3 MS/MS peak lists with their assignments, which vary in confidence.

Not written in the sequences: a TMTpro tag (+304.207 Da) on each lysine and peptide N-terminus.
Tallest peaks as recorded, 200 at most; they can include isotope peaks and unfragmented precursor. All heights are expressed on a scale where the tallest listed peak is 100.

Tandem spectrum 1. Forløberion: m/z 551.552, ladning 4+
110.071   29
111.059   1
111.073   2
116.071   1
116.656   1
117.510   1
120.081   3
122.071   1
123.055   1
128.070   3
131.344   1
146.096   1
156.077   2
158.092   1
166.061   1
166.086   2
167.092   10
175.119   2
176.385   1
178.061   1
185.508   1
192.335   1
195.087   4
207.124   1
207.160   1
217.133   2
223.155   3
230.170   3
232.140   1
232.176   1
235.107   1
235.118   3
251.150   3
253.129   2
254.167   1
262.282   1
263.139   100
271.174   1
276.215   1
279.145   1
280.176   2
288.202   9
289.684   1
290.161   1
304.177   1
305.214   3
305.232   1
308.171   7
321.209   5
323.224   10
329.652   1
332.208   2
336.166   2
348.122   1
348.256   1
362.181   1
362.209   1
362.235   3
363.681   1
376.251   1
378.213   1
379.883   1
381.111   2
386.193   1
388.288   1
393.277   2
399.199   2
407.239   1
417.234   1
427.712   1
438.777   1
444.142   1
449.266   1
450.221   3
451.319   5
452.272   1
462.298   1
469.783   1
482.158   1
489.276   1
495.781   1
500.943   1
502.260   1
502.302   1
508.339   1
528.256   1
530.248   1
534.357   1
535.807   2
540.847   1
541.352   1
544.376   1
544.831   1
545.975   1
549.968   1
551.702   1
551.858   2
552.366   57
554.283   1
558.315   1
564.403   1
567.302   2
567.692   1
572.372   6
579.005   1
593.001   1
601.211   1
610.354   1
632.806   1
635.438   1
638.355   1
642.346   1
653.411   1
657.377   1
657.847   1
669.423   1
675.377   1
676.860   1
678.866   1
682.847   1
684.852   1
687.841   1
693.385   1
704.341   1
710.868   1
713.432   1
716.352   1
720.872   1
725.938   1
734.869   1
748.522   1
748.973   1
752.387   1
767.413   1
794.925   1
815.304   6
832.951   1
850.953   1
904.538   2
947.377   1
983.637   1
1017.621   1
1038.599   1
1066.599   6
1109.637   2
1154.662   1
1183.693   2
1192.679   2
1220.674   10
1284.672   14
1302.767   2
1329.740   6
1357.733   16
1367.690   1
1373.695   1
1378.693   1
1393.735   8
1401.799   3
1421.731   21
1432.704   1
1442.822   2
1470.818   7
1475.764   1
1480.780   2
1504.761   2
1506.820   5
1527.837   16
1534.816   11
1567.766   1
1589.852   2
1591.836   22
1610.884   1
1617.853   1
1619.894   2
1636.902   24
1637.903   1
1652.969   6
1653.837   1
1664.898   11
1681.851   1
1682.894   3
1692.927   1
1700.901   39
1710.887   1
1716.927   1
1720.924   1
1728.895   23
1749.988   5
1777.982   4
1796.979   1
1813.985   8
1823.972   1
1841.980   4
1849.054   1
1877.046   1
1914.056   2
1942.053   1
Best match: no reliable match

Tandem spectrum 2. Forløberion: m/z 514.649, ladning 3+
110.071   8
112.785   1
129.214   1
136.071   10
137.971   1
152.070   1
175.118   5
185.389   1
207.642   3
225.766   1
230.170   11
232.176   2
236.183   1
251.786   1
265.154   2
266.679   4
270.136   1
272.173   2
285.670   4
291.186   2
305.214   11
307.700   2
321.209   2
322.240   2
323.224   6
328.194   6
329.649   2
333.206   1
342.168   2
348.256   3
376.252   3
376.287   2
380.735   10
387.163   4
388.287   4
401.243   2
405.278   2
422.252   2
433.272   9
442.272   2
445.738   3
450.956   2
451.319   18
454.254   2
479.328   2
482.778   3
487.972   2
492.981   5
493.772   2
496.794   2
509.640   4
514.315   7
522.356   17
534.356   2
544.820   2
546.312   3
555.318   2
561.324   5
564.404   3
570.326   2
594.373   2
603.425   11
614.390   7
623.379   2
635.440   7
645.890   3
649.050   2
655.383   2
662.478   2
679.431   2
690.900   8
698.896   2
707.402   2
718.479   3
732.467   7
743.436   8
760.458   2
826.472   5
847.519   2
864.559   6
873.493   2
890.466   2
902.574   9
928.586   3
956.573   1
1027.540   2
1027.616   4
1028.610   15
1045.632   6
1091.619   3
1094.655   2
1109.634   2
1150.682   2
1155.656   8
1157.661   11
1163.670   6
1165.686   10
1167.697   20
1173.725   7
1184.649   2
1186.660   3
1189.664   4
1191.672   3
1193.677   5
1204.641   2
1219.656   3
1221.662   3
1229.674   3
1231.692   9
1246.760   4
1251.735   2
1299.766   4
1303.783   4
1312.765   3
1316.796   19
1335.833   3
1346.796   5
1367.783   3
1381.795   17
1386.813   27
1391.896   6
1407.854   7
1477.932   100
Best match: ARVEM(ox)LAK, fair
What each peak is: b(2)(2+) (266.679), intact tag (305.214), b(3)-17(2+) (307.700), a(1) (348.256), b(1) (376.252), b(4)(2+) (380.735), b(5)-17(2+) (445.738), y(1) (451.319), b(5)(2+) (454.254), y(6)-18(2+) (496.794), y(2) (522.356), b(7)(2+) (546.312), a(3) (603.425), b(3)-17 (614.390), y(3) (635.440), y(4)-64 (718.479), a(4) (732.467), b(4)-17 (743.436), b(4) (760.458), y(5)-64 (847.519), b(5)-17 (890.466), b(7)-64 (1027.616), b(7) (1091.619)

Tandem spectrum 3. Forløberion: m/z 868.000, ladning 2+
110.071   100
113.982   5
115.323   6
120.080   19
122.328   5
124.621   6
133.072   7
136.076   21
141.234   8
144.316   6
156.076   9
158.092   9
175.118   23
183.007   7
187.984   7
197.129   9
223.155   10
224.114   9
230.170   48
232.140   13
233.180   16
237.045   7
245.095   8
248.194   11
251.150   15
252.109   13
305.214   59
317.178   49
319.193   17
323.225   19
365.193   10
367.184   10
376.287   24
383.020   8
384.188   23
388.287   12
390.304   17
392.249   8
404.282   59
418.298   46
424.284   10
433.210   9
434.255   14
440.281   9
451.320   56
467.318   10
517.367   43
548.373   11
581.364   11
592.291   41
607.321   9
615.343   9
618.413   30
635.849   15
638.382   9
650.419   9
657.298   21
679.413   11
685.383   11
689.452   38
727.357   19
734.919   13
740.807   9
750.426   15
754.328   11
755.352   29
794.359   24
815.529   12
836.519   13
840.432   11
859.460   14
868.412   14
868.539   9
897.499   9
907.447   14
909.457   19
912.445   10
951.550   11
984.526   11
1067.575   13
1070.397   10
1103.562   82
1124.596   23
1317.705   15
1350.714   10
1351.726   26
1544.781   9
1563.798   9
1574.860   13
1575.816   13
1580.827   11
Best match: IYGISFPDSK, good
Chemical formula: C69[13C]14H129N13[15N]4O22
Explained intensity: 18%
Cleavages seen: 7 of 9
Source protein: Threonine--tRNA ligase 2, cytoplasmic (Tars3, Q8BLY2)
Protein's organism: Mus musculus
Stretches of unproven order: P7-S9
What each peak is: imm F (120.080), imm Y (136.076), intact tag (305.214), a(1) (390.304), b(1) (418.298), y(1) (451.320), b(2) (581.364), b(3) (638.382), y(4) (750.426), y(5) (897.499), y(6) (984.526), y(9) (1317.705)

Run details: Species sampled: Mus musculus. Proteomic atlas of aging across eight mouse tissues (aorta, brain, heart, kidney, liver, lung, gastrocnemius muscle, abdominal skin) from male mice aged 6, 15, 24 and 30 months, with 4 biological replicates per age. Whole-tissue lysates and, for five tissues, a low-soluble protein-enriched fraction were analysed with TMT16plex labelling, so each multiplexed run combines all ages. Digestion protease: trypsin. Acquisition instrument: Orbitrap Fusion Lumos.